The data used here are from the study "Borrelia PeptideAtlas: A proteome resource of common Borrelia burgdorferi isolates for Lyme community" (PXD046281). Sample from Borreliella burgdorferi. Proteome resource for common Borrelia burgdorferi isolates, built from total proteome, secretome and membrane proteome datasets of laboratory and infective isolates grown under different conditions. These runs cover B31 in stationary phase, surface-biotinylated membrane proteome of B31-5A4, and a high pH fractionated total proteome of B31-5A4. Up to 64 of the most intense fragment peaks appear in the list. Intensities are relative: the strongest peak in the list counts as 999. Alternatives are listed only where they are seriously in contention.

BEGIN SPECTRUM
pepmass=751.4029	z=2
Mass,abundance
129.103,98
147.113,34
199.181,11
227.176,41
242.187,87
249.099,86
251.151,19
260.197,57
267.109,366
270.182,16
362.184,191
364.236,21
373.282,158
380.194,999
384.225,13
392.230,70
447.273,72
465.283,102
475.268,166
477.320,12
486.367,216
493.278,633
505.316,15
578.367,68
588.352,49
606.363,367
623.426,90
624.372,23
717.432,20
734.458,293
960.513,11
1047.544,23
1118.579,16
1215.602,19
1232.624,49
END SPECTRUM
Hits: no reliable match
Neutral mass: 1500.791 Da